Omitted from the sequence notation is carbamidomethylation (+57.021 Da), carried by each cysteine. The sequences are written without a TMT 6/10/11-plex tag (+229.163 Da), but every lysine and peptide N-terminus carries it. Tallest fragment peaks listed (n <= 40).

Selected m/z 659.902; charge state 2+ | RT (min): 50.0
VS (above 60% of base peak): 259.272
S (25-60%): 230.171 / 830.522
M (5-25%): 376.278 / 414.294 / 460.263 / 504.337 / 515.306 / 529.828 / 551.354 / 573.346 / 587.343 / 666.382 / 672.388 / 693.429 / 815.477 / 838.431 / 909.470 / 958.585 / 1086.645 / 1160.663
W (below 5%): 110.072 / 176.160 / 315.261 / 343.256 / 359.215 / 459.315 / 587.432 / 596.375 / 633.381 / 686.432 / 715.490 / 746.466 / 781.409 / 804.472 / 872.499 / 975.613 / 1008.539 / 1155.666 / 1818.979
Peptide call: ETLLEGAK (99%)
Mods: only the fixed ones | Chemical formula: C53[13C]8H105N11[15N]2O18 | Matched intensity: 22% | Bond coverage: 7 of 7 | Species: Bacillus subtilis | Observed mass: 1317.789 Da | Residues the ladder does not order: none
Assigned peaks: whole tag at 230.171, b(1) at 359.215, y(1) at 376.278, b(2) at 460.263, y(3) at 504.337, b(3) at 573.346, y(4) at 633.381, b(4) at 686.432, y(5) at 746.466, b(5) at 815.477, b(6) at 872.499

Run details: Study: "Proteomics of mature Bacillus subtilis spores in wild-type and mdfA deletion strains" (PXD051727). Taxon: Bacillus subtilis PY79. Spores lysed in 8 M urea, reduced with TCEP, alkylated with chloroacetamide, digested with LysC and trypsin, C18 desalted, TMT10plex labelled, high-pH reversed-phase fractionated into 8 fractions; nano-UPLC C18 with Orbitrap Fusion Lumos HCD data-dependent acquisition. Enzyme used for proteolysis: trypsin.